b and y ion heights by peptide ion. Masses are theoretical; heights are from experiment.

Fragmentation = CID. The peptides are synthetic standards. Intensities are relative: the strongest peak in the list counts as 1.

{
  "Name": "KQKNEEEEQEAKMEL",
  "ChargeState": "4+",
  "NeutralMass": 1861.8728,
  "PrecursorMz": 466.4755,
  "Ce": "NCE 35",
  "peaks": [[572.267,1.000,"b9^2+"],[424.862,0.459,"b10^3+"],[591.317,0.206,"y5"],[636.789,0.205,"b10^2+"],[381.847,0.198,"b9^3+"],[448.541,0.160,"b11^3+"],[520.280,0.111,"y4"],[534.919,0.110,"b13^3+"],[508.238,0.107,"b8^2+"],[720.360,0.105,"y6"],[443.717,0.082,"b7^2+"],[672.307,0.069,"b11^2+"],[392.185,0.052,"y3"],[736.355,0.038,"b12^2+"],[628.341,0.034,"b5"],[360.683,0.030,"y6^2+"],[296.147,0.028,"b7^3+"],[296.162,0.028,"y5^2+"],[499.299,0.021,"b4"],[261.145,0.018,"y2"],[339.161,0.017,"b8^3+"],[491.239,0.016,"b12^3+"],[536.247,0.016,"y13^3+"],[379.196,0.015,"b6^2+"],[385.256,0.014,"b3"],[132.102,0.011,"y1"],[314.674,0.009,"b5^2+"],[757.384,0.005,"b6"],[739.819,0.005,"y12^2+"],[489.234,0.004,"y8^2+"],[257.161,0.004,"b2"],[253.133,0.004,"b6^3+"],[618.277,0.004,"y10^2+"],[250.153,0.002,"b4^2+"],[167.104,0.002,"b4^3+"],[210.119,0.001,"b5^3+"],[866.396,0.001,"b14^2+"],[977.461,0.001,"y8"],[886.427,0.001,"b7"],[193.132,0.001,"b3^2+"],[848.418,0.001,"y7"],[1015.469,0.001,"b8"]]
}

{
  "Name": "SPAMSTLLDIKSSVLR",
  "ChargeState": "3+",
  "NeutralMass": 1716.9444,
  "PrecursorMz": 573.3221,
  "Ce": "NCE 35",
  "peaks": [[767.437,1.000,"y14^2+"],[666.347,0.927,"b13^2+"],[666.398,0.927,"y12^2+"],[731.919,0.756,"y13^2+"],[561.336,0.330,"y5"],[401.761,0.284,"y7^2+"],[622.831,0.170,"b12^2+"],[622.882,0.170,"y11^2+"],[916.444,0.130,"b9"],[256.129,0.127,"b3"],[917.541,0.095,"y8"],[387.170,0.083,"b4"],[387.271,0.083,"y3"],[459.274,0.075,"y8^2+"],[689.430,0.063,"y6"],[185.092,0.061,"b2"],[474.202,0.054,"b5"],[474.303,0.054,"y4"],[802.515,0.040,"y7"],[515.816,0.036,"y9^2+"],[815.963,0.032,"y15^2+"],[345.219,0.030,"y6^2+"],[688.333,0.025,"b7"],[1030.625,0.024,"y9"],[175.119,0.019,"y1"],[801.417,0.018,"b8"],[1029.529,0.016,"b10"],[772.424,0.012,"b15^2+"],[288.203,0.008,"y2"],[281.171,0.004,"y5^2+"],[1331.688,0.002,"b13"],[1331.789,0.002,"y12"],[1244.656,0.002,"b12"],[1244.757,0.002,"y11"],[1157.623,0.002,"b11"],[1143.710,0.002,"y10"],[575.249,0.001,"b6"]]
}

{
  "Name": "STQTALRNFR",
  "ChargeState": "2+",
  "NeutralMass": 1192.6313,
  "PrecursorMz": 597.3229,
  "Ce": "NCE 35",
  "peaks": [[436.230,1.000,"y3"],[1019.527,0.831,"b9"],[758.416,0.536,"b7"],[503.283,0.450,"y8^2+"],[872.458,0.428,"b8"],[322.187,0.288,"y2"],[418.193,0.244,"b4"],[553.807,0.240,"y9^2+"],[439.254,0.227,"y7^2+"],[175.119,0.218,"y1"],[776.453,0.192,"y6"],[388.730,0.167,"y6^2+"],[489.230,0.136,"b5"],[705.415,0.133,"y5"],[877.500,0.107,"y7"],[510.267,0.076,"b9^2+"],[189.087,0.069,"b2"],[317.146,0.057,"b3"],[353.211,0.051,"y5^2+"],[602.314,0.045,"b6"],[1005.559,0.033,"y8"],[592.331,0.010,"y4"],[1106.607,0.001,"y9"]]
}

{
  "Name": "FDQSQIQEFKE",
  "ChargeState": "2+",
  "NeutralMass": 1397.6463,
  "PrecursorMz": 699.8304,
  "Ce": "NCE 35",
  "peaks": [[606.252,1.000,"b5"],[1008.500,0.695,"y8"],[552.266,0.402,"y4"],[626.296,0.389,"y10^2+"],[626.304,0.389,"b10^2+"],[1123.505,0.380,"b9"],[680.325,0.361,"y5"],[276.155,0.332,"y2"],[976.437,0.320,"b8"],[793.409,0.298,"y6"],[423.224,0.297,"y3"],[391.161,0.229,"b3"],[847.394,0.205,"b7"],[921.468,0.156,"y7"],[719.336,0.117,"b6"],[1251.585,0.116,"y10"],[1251.600,0.116,"b10"],[1136.558,0.051,"y9"],[263.103,0.051,"b2"],[478.193,0.028,"b4"],[461.237,0.024,"y7^2+"],[504.753,0.024,"y8^2+"],[397.208,0.014,"y6^2+"]]
}

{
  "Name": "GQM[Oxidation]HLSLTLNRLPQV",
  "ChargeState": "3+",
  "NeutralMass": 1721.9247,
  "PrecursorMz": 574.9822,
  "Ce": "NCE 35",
  "peaks": [[690.874,1.000,"b12^2+"],[803.430,0.590,"b14^2+"],[343.198,0.422,"y3"],[739.401,0.169,"b13^2+"],[726.426,0.150,"y6"],[499.260,0.144,"b9^2+"],[634.332,0.102,"b11^2+"],[456.282,0.059,"y4"],[556.282,0.056,"b10^2+"],[442.718,0.046,"b8^2+"],[527.324,0.040,"y9^2+"],[420.259,0.033,"y7^2+"],[470.782,0.030,"y8^2+"],[612.383,0.029,"y5"],[884.429,0.027,"b8"],[839.510,0.025,"y7"],[783.382,0.020,"b7"],[246.145,0.018,"y2"],[392.195,0.014,"b7^2+"],[940.557,0.009,"y8"],[769.430,0.008,"y13^2+"],[670.298,0.006,"b6"],[363.716,0.006,"y6^2+"],[583.266,0.005,"b5"],[470.182,0.005,"b4"],[997.514,0.003,"b9"],[186.087,0.002,"b2"],[833.459,0.002,"y14^2+"],[627.382,0.001,"y11^2+"],[333.123,0.001,"b3"],[292.136,0.001,"b5^2+"],[1053.641,0.001,"y9"],[1111.556,0.001,"b10"],[1267.658,0.001,"b11"],[1380.742,0.001,"b12"]]
}

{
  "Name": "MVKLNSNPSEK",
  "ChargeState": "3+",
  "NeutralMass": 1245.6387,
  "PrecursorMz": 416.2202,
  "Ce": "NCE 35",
  "peaks": [[508.772,1.000,"y9^2+"],[460.240,0.851,"y4"],[558.306,0.836,"y10^2+"],[394.210,0.522,"b7^2+"],[359.211,0.312,"b3"],[230.624,0.302,"y4^2+"],[231.116,0.302,"b2"],[388.183,0.165,"y7^2+"],[363.187,0.138,"y3"],[574.283,0.084,"y5"],[673.370,0.052,"b6"],[661.315,0.047,"y6"],[331.161,0.045,"y6^2+"],[586.338,0.042,"b5"],[287.645,0.035,"y5^2+"],[147.113,0.033,"y1"],[787.413,0.025,"b7"],[276.155,0.023,"y2"],[486.253,0.023,"b9^2+"],[337.189,0.017,"b6^2+"],[472.295,0.014,"b4"],[888.442,0.014,"y8"],[775.358,0.004,"y7"],[180.109,0.002,"b3^2+"],[182.097,0.001,"y3^2+"],[971.498,0.001,"b9"]]
}

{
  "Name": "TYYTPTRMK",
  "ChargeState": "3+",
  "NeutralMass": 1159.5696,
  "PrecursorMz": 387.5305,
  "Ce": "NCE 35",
  "peaks": [[448.737,1.000,"y7^2+"],[530.268,0.136,"y8^2+"],[265.118,0.134,"b2"],[316.681,0.042,"y5^2+"],[632.355,0.041,"y5"],[367.205,0.040,"y6^2+"],[428.182,0.005,"b3"],[507.739,0.004,"b8^2+"],[442.219,0.004,"b7^2+"],[147.113,0.004,"y1"],[529.229,0.003,"b4"],[535.302,0.003,"y4"],[434.254,0.002,"y3"],[268.155,0.001,"y4^2+"],[733.403,0.001,"y6"],[278.153,0.001,"y2"],[883.431,0.001,"b7"],[626.282,0.001,"b5"]]
}

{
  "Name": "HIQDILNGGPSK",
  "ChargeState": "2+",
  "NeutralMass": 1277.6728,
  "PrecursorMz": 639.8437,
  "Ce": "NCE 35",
  "peaks": [[1028.537,1.000,"y10"],[251.150,0.387,"b2"],[900.479,0.304,"y9"],[785.452,0.220,"y8"],[672.367,0.189,"y7"],[1141.621,0.181,"y11"],[494.236,0.162,"b4"],[607.320,0.160,"b5"],[559.283,0.157,"y6"],[445.241,0.102,"y5"],[720.404,0.101,"b6"],[948.490,0.077,"b9"],[834.447,0.056,"b7"],[331.198,0.052,"y3"],[388.219,0.039,"y4"],[1132.575,0.036,"b11"],[571.314,0.034,"y11^2+"],[891.468,0.028,"b8"],[379.209,0.026,"b3"],[446.238,0.025,"b8^2+"],[234.145,0.018,"y2"],[566.791,0.011,"b11^2+"],[514.772,0.009,"y10^2+"],[523.275,0.004,"b10^2+"],[474.749,0.004,"b9^2+"],[360.706,0.002,"b6^2+"],[417.727,0.001,"b7^2+"],[1045.542,0.001,"b10"],[393.229,0.001,"y8^2+"],[280.145,0.001,"y6^2+"]]
}

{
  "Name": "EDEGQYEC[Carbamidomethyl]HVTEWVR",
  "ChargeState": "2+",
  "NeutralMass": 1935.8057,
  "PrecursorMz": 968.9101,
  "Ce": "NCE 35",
  "peaks": [[846.875,1.000,"y13^2+"],[690.357,0.729,"y5"],[1086.515,0.506,"y8"],[1215.557,0.393,"y9"],[1378.621,0.347,"y10"],[926.484,0.321,"y7"],[1247.463,0.297,"b10"],[789.425,0.293,"y6"],[460.267,0.288,"y3"],[589.309,0.153,"y4"],[1477.554,0.138,"b12"],[1148.395,0.129,"b9"],[904.389,0.109,"y14^2+"],[1762.701,0.089,"b14"],[1348.511,0.056,"b11"],[689.814,0.053,"y10^2+"],[851.305,0.048,"b7"],[753.843,0.044,"y11^2+"],[1663.633,0.043,"b13"],[722.263,0.026,"b6"],[559.199,0.023,"b5"],[543.761,0.021,"y8^2+"],[1011.336,0.019,"b8"],[1563.701,0.013,"y12"],[1506.679,0.010,"y11"],[608.282,0.008,"y9^2+"],[881.854,0.008,"b14^2+"],[374.119,0.007,"b3"],[274.187,0.005,"y2"],[832.320,0.005,"b13^2+"],[739.280,0.005,"b12^2+"],[431.141,0.004,"b4"],[1692.744,0.003,"y13"],[624.235,0.001,"b10^2+"]]
}

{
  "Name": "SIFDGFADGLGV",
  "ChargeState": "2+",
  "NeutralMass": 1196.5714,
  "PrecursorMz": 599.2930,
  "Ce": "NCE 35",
  "peaks": [[531.277,1.000,"y6"],[667.309,0.939,"b6"],[738.346,0.170,"b7"],[463.219,0.166,"b4"],[1080.500,0.166,"b11"],[1023.478,0.146,"b10"],[460.240,0.138,"y5"],[520.240,0.106,"b5"],[850.394,0.101,"y9"],[853.373,0.077,"b8"],[348.192,0.067,"b3"],[201.123,0.062,"b2"],[288.192,0.050,"y3"],[735.367,0.043,"y8"],[345.213,0.040,"y4"],[175.108,0.034,"y2"],[997.463,0.024,"y10"],[678.346,0.018,"y7"],[910.394,0.014,"b9"]]
}

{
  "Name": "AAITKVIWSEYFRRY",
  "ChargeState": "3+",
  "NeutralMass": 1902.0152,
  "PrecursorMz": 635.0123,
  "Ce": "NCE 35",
  "peaks": [[824.436,1.000,"y12^2+"],[773.912,0.538,"y11^2+"],[709.864,0.375,"y10^2+"],[880.978,0.365,"y13^2+"],[660.330,0.165,"y9^2+"],[550.311,0.164,"b10^2+"],[603.788,0.111,"y8^2+"],[402.711,0.064,"y5^2+"],[357.213,0.037,"b4"],[510.749,0.034,"y7^2+"],[584.377,0.033,"b6"],[916.496,0.032,"y14^2+"],[256.166,0.018,"b3"],[697.461,0.018,"b7"],[804.415,0.014,"y5"],[321.180,0.012,"y4^2+"],[442.274,0.011,"b8^2+"],[861.478,0.011,"b14^2+"],[467.233,0.010,"y6^2+"],[485.308,0.009,"b5"],[783.427,0.009,"b13^2+"],[883.540,0.009,"b8"],[1099.615,0.006,"b10"],[338.182,0.006,"y2"],[970.572,0.003,"b9"],[494.283,0.003,"y3"],[182.081,0.002,"y1"],[641.352,0.001,"y4"],[243.158,0.001,"b5^2+"],[1020.490,0.001,"y7"],[705.377,0.001,"b12^2+"],[933.458,0.001,"y6"],[1262.678,0.001,"b11"],[1206.569,0.001,"y8"]]
}

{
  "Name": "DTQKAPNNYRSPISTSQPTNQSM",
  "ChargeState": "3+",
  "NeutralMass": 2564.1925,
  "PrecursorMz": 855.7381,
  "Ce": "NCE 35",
  "peaks": [[944.961,1.000,"b17^2+"],[677.292,0.469,"y6"],[743.376,0.393,"b13^2+"],[837.416,0.227,"b15^2+"],[1165.062,0.157,"b21^2+"],[786.892,0.104,"b14^2+"],[1080.463,0.093,"y10"],[1101.033,0.090,"b20^2+"],[1044.011,0.067,"b19^2+"],[880.932,0.064,"b16^2+"],[594.791,0.060,"b10^2+"],[805.351,0.060,"y7"],[638.307,0.053,"b11^2+"],[993.431,0.046,"y9"],[993.487,0.046,"b18^2+"],[892.383,0.036,"y8"],[1011.471,0.035,"y18^2+"],[544.273,0.027,"b5"],[755.368,0.024,"b7"],[1046.990,0.024,"y19^2+"],[479.192,0.021,"y4"],[1377.631,0.019,"y13"],[473.235,0.017,"b4"],[1208.578,0.015,"b22^2+"],[686.834,0.015,"b12^2+"],[1290.599,0.011,"y12"],[1032.474,0.009,"b9"],[365.149,0.008,"y3"],[641.325,0.007,"b6"],[1188.576,0.007,"b10"],[345.140,0.006,"b3"],[580.240,0.005,"y5"],[516.741,0.005,"b9^2+"],[905.923,0.003,"y16^2+"],[1372.660,0.002,"b12"],[962.945,0.002,"y17^2+"],[869.411,0.002,"b8"],[378.188,0.002,"b7^2+"],[435.209,0.002,"b8^2+"],[321.166,0.001,"b6^2+"],[1275.608,0.001,"b11"],[1225.590,0.001,"y22^2+"]]
}

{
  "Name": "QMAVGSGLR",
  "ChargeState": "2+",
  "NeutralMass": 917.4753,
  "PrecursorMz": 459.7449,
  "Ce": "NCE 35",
  "peaks": [[489.278,1.000,"y5"],[659.383,0.177,"y7"],[588.346,0.146,"y6"],[345.224,0.143,"y3"],[432.257,0.115,"y4"],[260.106,0.081,"b2"],[430.212,0.070,"b4"],[331.143,0.064,"b3"],[330.195,0.051,"y7^2+"],[175.119,0.039,"y1"],[288.203,0.025,"y2"],[294.677,0.019,"y6^2+"],[245.143,0.018,"y5^2+"],[790.424,0.016,"y8"],[574.265,0.012,"b6"],[487.233,0.012,"b5"],[744.371,0.005,"b8"],[631.287,0.005,"b7"]]
}